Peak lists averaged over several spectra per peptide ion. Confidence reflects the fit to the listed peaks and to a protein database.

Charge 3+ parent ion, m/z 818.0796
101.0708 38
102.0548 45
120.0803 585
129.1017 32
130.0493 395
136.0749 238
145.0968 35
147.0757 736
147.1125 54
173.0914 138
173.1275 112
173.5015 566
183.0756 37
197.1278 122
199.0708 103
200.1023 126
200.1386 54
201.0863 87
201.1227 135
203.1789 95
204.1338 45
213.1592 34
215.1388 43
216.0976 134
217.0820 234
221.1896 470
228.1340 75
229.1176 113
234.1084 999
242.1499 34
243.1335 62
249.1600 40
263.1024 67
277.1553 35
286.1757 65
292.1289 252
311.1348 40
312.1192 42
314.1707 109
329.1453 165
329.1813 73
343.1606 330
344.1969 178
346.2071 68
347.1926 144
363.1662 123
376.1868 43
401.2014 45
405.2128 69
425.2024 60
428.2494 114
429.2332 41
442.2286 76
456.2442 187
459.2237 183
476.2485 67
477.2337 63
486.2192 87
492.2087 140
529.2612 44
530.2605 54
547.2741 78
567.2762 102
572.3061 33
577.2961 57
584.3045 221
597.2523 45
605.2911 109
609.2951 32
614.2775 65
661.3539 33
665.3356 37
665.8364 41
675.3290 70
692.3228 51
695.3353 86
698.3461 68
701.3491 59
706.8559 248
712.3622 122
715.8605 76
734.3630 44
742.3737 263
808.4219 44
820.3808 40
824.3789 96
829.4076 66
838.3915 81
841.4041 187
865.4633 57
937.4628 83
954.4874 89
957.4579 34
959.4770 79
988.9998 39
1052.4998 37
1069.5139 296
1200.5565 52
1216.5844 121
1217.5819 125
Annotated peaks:
y1	147.0757
y2	234.1084
y3	347.1926
y5	547.2741
y6	675.3290
y7	838.3915
b2	229.1176
b3	343.1606
b4	456.2442
b5	584.3045
b6	712.3622
b7	841.4041
b8	954.4874
b9	1069.5139
b10	1216.5844
y1-NH3	130.0493
y2-H2O	216.0976
y2-NH3	217.0820
y3-H2O	329.1813
y5-H2O	529.2612
y7-H2O	820.3808
b5-NH3	567.2762
b6-NH3	695.3353
b7-NH3	824.3789
b8-NH3	937.4628
a2	201.1227
a4	428.2494
int TA-CO	145.0968
int TA	173.0914
int AE-H2O	183.0756
int LT-H2O	197.1278
int QA	200.1023
int NL-CO	200.1386
int AE	201.0863
int LT	215.1388
int NL	228.1340
int LQ	242.1499
int EI	243.1335
int LY-CO	249.1600
int DF	263.1024
int LY	277.1553
int LTA	286.1757
int YQ	292.1289
int QAE-H2O	311.1348
int AEL	314.1707
int QAE	329.1453
int YQA	363.1662
int IDF	376.1868
int AELS	401.2014
int LYQ	405.2128
int QAEL	442.2286
int ALYQ	476.2485
int DFLT	477.2337
int QEID	486.2192
int YQAE	492.2087
imm(Q)	101.0708
imm(E)	102.0548
imm(F)	120.0803
imm(Y)	136.0749
b10 iso1	1217.5819
Possible identities:
1. LDNLQQEIDFLTALYQAELSQ: 99%
Mods: none
Molecular formula: C109H170N26O38
Calculated mass: 2451.2169 Da
Matched intensity: 69%
Protein's organism: Homo sapiens
Stretches of unproven order: L1-D2, L11-L14, A17-E18

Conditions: Taxon: Homo sapiens. These are HCD spectra.